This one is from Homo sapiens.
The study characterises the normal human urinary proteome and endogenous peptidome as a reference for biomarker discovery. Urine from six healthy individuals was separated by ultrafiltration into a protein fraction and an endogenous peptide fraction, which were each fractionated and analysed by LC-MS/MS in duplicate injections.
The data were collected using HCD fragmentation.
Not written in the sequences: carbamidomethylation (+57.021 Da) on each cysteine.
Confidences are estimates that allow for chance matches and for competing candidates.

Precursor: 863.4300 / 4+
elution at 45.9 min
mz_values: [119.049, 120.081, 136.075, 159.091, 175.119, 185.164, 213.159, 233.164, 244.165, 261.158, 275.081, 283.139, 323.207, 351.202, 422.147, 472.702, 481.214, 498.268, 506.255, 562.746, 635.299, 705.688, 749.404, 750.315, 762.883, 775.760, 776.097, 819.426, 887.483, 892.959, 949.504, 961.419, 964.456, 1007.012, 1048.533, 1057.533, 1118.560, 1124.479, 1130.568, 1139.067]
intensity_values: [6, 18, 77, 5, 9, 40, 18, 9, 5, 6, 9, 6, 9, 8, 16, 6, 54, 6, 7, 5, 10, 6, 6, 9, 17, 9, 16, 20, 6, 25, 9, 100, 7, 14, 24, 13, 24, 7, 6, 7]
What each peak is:
120.081 → imm(F)
136.075 → imm(Y)
175.119 → y1
185.164 → a2
213.159 → b2
233.164 → internal IF-CO
261.158 → internal IF
351.202 → internal VPGP
472.702 → y8-NH3²⁺
481.214 → y8²⁺
498.268 → internal PGPVF
506.255 → y4
562.746 → y9²⁺
635.299 → y5
961.419 → y8
1124.479 → y9
Assignment: LVPGPVFGSKDNFHGLAIFLDTYPNDETTER picked at isotope +1
ID confidence: 50%
Alternative assignments: LVPGPVFGSKDN[+0.9840]FHGLAIFLDTYPNDETTER [10%]
The extra dalton could be deamidation or an isotope peak.
Measured neutral mass: 3449.691 Da (M+1 peak)